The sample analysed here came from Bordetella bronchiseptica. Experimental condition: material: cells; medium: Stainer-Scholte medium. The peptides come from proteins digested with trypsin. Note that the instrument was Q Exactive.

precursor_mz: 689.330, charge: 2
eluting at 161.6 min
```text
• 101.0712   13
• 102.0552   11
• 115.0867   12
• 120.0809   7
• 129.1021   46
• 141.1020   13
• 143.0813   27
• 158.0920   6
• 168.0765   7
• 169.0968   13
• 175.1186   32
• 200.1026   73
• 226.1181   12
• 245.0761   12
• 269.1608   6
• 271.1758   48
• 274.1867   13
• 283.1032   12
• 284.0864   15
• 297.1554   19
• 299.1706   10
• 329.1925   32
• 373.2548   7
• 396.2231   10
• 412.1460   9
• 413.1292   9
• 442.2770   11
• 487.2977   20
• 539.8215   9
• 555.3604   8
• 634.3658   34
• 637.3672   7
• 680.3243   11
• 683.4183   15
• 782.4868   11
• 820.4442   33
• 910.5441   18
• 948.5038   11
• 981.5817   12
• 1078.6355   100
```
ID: QGDEQWFNVVR [almost certain]
PTMs: none
Elemental formula: C61H88N18O19
Calculated mass: 1376.6473 Da
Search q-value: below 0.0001
Protein match: General L-amino acid-binding periplasmic protein AapJ (aapJ_2, A0ABR4RI95)
Observed mass: 1376.645 Da
Matched peaks: {"a1": 101.0712, "immonium E": 102.0552, "immonium F": 120.0809, "a2": 158.0920, "b2-H2O": 168.0765, "y1": 175.1186, "y2": 274.1867, "b3-H2O": 283.1032, "b3-NH3": 284.0864, "y3": 373.2548, "b4-H2O": 412.1460, "b4-NH3": 413.1292, "y4": 487.2977, "y5": 634.3658, "precursor-H2O 2+": 680.3243, "y6": 820.4442, "y7": 948.5038}
Apparently also in the isolation window: AAGVPAGAVQLLPGR [z=2] - b2 143.0813, b3 200.1026, b4 299.1706, y3 329.1925, b5 396.2231, y4 442.2770, y5 555.3604, y6 683.4183, y7 782.4868, y9 910.5441, y10 981.5817, y11 1078.6355